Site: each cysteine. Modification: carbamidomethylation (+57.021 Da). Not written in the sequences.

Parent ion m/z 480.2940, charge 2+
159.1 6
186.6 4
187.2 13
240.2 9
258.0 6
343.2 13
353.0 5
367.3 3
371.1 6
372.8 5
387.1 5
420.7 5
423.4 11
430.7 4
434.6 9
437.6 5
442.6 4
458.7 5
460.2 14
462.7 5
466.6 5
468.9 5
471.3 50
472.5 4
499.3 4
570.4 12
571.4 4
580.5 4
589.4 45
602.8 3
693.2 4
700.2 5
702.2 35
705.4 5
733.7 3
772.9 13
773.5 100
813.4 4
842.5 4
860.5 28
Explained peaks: y4 460.2, y5 +E 589.4, y6 +I 702.2, y7 +A 773.5, y7++ 387.1, y8 +S 860.5, y8++ 430.7, b2 +VS 187.2, b3 +A 258.0, b4 +I 371.1, b7 +ESL 700.2, b8 +L 813.4, y8-H2O 842.5, b3-H2O 240.2, a2 159.1, precursor-H2O++ 471.3
Possible identities:
  VSAIESLLK - 99%
Modifications: none; Chemical formula: C43H78N10O14; Precursor error: +3.7 ppm; Share of listed intensity explained: 70%; Bonds covered: 7 of 8; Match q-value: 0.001; Measured neutral mass: 958.573 Da

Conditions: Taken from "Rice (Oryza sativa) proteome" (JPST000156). The specimen is from Oryza sativa. Proteolytic enzyme: trypsin. Note that the instrument was LTQ Orbitrap. Low-resolution MS/MS; allow 0.5 m/z on fragment masses.